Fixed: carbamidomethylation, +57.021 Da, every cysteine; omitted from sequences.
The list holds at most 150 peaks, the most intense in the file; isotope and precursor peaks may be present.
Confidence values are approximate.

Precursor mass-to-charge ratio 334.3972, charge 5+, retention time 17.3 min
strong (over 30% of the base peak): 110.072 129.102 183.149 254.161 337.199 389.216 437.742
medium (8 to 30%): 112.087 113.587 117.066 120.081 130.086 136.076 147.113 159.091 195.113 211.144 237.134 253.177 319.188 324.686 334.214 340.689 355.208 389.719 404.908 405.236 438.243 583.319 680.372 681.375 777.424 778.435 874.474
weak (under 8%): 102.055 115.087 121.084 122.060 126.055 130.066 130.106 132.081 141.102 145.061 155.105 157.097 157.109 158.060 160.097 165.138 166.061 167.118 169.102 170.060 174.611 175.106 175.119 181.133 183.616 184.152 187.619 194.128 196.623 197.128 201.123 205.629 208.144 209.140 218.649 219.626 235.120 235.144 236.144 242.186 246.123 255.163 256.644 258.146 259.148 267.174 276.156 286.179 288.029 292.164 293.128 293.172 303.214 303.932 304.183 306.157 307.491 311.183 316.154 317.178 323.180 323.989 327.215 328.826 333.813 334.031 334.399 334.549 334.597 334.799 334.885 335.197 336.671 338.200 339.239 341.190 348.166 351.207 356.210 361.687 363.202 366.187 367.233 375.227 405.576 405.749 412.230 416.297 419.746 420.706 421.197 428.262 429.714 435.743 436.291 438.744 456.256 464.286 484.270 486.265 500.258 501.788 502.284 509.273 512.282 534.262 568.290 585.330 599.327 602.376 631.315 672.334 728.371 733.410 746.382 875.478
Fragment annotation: 102.055 E immonium | 110.072 H immonium | 112.087 R-17 immonium | 129.102 y1-18 | 130.066 y2-17^2 | 130.086 y1-17 | 130.106 y1-18 M+1 | 147.113 y1 | 169.102 b3-18^2 | 183.149 int PI-28 | 184.152 int PI-28 M+1 | 195.113 y5^3 | 211.144 int PI | 219.626 b4-18^2 | 237.134 b2-17 | 242.186 int IK | 254.161 b2 | 255.163 b2 M+1 | 256.644 y4^2 | 258.146 y2-18 | 259.148 y2-18 M+1 | 276.156 y2 | 292.164 y5^2 | 306.157 int PAH | 327.215 a3 | 334.399 parent^5 | 334.597 parent^5 M+1 | 334.799 parent^5 M+2 | 337.199 b3-18 | 338.200 b3-18 M+1 | 339.239 int PIK | 340.689 y6^2 | 341.190 y6^2 M+1 | 355.208 b3 | 356.210 b3 M+1 | 363.202 int PPPA | 375.227 y3 | 389.216 y7^2 | 389.719 y7^2 M+1 | 404.908 y11^3 | 428.262 a4 | 436.291 int PIKP | 437.742 y8^2 | 438.243 y8^2 M+1 | 438.744 y8^2 M+2 | 456.256 b4 | 500.258 int PPPAH | 501.788 y9^2 | 512.282 y4 | 534.262 int PAHVE | 583.319 y5 | 599.327 int PPPAHV | 631.315 int PPAHVE | 680.372 y6 | 681.375 y6 M+1 | 777.424 y7 | 874.474 y8 | 875.478 y8 M+1
Peptide: RPTTPIKPPPAHVEK (confident)
Mods: none; Elemental formula: C76H126N22O20; Mass error: -1.3 ppm; Share of listed intensity explained: 65%; Taxon: Homo sapiens; Precursor neutral mass: 1666.950 Da; Residues the ladder does not order: R1-P2, P5-I6

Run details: Material from Homo sapiens was analysed. Sample conditions: material: ejaculated spermatozoa. Enzyme: trypsin. Ions fragmented via HCD.